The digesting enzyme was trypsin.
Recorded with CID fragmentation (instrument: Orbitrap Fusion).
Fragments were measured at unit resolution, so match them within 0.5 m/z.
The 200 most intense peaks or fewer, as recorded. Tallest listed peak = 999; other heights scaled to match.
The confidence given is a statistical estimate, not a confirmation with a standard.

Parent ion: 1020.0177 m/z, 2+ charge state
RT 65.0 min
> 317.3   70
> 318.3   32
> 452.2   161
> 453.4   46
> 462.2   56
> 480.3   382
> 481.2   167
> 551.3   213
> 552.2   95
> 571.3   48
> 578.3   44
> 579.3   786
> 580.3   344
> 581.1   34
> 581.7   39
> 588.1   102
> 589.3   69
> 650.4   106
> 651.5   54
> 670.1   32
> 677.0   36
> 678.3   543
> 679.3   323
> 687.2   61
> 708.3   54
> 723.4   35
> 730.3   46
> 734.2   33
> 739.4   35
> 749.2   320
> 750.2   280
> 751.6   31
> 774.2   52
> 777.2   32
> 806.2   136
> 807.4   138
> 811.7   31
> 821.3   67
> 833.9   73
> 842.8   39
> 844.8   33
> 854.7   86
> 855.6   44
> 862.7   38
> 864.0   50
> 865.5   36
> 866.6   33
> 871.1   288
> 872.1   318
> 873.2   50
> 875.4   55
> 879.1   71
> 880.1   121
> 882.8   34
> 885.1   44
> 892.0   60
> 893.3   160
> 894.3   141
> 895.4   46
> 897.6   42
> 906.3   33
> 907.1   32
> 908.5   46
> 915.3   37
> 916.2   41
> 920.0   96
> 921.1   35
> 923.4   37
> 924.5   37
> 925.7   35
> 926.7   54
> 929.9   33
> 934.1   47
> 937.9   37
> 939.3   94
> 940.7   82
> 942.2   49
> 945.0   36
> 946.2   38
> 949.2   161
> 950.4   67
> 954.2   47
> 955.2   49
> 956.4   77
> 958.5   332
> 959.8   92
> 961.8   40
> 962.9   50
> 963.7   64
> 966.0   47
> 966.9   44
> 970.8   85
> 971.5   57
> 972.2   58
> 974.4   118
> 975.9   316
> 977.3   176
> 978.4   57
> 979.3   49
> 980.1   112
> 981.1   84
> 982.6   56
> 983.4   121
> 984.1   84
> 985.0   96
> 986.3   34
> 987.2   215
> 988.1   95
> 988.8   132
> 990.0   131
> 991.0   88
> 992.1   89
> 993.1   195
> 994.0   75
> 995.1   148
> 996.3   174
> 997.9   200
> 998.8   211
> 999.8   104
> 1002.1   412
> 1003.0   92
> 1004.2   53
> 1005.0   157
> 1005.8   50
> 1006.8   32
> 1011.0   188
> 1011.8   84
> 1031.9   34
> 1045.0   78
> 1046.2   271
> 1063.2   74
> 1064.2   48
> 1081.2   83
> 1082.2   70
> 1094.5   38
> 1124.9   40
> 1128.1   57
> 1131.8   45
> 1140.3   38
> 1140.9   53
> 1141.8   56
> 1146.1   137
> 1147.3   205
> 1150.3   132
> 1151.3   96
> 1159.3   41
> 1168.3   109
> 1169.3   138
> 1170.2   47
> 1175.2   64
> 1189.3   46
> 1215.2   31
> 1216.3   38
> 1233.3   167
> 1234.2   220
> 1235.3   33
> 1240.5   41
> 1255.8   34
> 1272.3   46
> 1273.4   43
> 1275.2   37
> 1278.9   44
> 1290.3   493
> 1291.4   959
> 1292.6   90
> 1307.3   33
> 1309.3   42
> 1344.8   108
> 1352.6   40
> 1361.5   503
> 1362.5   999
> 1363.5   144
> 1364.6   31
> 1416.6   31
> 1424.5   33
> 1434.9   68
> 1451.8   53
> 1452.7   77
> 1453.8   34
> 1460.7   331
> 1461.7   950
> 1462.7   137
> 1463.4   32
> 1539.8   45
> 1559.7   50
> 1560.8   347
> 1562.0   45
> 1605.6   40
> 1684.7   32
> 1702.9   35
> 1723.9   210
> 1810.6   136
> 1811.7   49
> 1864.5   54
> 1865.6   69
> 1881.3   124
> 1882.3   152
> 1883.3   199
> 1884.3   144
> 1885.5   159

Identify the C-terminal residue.
Arginine [R].

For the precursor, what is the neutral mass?
2038.021 Da, which is the difference m/z − 1.00728 multiplied by 2.

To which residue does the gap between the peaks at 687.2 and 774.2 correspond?
The distance between the peaks is 87.0, which fits the residue mass of serine (S), 87.0.

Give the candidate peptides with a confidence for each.
- [TMT6plex]-SYVVAGSTSSPSVSYYR - confident

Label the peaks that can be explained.
588.1	y4
687.2	y5
774.2	y6
871.1	y7
958.5	y8
1233.3	y11
1290.3	y12
1361.5	y13
1460.7	y14
1559.7	y15
480.3	b2
579.3	b3
678.3	b4
749.2	b5
806.2	b6
893.3	b7
1352.6	b12
1451.8	b13
462.2	b2-H2O
875.4	b7-H2O
452.2	a2
551.3	a3
650.4	a4
1011.0	precursor-H2O++
481.2	b2 M+1
580.3	b3 M+1

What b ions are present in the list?
b2, b3, b4, b5, b6, b7, b12 and b13.